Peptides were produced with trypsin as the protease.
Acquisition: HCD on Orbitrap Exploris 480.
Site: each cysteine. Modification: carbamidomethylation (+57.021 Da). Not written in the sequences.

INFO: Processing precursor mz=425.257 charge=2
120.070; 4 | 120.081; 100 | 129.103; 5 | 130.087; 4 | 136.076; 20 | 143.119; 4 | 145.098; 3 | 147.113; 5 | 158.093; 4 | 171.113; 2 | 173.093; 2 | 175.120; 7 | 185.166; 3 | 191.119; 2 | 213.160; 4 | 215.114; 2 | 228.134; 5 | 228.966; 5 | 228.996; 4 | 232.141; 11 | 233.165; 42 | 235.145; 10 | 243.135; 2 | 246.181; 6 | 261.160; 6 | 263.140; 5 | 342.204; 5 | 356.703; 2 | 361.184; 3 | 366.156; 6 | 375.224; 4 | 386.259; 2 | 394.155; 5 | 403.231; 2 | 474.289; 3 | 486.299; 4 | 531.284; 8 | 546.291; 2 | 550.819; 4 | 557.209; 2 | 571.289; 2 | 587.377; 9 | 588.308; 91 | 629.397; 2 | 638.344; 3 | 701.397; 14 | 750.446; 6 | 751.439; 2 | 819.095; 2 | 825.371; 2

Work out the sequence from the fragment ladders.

Neutral precursor mass: 848.499 Da, from m/z 425.257 at charge 2+.

In the y series, reading runs from the C-terminus and begins at water plus a proton (19.018):
y1 147.113: +128.095 = K
y2 246.181: +99.068 = V
y3 375.224: +129.043 = E
y4 474.289: +99.065 = V
y5 587.377: +113.088 = L/I
y6 750.446: +163.069 = Y
Remainder from the last y ion to MH+: 99.06 = V

Assigned peptide VYLVEVK, theoretical mass 848.501 Da. These steps cannot tell L from I.

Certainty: 0.99
Peak annotations: 129.103 is y1-H2O, 130.087 is y1-NH3, 136.076 is imm(Y), 147.113 is y1, 235.145 is a2, 246.181 is y2, 263.140 is b2, 375.224 is y3, 474.289 is y4, 587.377 is y5, 750.446 is y6